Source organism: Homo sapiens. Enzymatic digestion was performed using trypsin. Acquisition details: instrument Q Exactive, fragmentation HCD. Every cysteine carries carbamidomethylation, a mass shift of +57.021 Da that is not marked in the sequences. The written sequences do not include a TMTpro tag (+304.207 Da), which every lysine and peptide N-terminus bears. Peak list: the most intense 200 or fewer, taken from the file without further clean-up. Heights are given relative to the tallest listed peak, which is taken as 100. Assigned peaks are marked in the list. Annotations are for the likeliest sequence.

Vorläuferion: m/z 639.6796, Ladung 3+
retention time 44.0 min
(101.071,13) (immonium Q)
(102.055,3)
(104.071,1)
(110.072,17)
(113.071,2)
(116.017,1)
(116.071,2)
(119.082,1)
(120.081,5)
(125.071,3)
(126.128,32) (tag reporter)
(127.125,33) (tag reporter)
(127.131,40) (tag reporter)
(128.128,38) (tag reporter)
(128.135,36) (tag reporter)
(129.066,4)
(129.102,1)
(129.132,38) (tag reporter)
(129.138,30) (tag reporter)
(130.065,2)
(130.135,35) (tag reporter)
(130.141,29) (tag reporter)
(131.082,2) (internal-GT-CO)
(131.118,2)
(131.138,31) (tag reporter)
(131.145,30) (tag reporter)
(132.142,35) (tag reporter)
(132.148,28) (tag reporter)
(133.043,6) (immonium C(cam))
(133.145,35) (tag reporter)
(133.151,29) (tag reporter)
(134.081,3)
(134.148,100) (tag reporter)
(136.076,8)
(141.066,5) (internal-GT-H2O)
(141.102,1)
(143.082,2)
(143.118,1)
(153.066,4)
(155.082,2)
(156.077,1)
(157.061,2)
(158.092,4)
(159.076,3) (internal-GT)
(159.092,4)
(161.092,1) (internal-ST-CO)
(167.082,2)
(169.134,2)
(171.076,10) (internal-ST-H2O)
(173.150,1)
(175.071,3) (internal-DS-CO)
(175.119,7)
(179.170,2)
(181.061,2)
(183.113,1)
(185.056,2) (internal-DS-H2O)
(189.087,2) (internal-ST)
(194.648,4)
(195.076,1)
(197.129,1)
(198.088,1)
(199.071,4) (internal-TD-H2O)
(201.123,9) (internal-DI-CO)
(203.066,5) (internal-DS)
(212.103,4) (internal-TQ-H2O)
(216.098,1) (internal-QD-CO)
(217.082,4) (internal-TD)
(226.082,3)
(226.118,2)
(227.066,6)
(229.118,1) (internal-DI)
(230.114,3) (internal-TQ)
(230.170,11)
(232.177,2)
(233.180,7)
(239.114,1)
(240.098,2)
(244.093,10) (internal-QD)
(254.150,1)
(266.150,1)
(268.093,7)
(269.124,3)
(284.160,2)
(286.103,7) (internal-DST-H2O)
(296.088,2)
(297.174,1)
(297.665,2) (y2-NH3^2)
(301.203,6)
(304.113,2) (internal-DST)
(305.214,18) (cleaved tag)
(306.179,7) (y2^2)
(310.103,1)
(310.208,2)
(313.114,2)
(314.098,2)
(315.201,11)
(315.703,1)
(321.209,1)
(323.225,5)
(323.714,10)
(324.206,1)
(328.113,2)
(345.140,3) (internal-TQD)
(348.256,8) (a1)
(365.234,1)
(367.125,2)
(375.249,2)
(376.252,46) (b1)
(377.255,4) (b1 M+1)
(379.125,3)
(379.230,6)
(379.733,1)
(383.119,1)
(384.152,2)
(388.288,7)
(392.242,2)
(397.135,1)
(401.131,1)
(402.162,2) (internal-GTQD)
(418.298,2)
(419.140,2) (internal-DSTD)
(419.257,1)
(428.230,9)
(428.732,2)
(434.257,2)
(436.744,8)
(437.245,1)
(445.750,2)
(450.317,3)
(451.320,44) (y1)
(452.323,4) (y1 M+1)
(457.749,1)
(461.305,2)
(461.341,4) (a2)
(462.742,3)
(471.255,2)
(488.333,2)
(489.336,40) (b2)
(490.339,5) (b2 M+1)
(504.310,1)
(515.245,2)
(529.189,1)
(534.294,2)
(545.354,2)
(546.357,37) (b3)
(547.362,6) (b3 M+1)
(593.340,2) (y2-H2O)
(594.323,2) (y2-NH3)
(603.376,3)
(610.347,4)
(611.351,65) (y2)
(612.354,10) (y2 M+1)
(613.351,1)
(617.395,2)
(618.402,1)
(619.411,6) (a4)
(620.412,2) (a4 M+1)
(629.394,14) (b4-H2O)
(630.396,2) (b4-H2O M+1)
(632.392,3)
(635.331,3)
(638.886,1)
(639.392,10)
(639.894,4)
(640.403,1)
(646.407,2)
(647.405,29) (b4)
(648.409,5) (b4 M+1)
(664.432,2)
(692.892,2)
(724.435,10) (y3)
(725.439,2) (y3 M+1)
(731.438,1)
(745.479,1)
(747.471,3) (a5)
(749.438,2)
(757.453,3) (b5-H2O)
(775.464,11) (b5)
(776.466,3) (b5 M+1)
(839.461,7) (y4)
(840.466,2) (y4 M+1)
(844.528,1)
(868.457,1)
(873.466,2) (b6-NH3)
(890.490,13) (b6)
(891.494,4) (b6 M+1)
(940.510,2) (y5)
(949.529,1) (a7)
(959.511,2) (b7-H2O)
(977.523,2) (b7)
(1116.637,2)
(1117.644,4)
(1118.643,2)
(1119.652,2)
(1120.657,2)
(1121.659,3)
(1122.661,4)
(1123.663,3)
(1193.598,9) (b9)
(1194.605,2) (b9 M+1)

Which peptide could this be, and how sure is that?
{"ALGTQDSTDICK": "very strong"}

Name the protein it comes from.
Sorting nexin-6 (SNX6, Q9UNH7), residues 254 to 265.

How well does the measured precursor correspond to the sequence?
Against the calculated m/z of 639.6796, the error is 0.0 ppm.

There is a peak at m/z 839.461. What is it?
Ion y4 is the peak at m/z 839.461: the last 4 residues (DICK), charge 1+.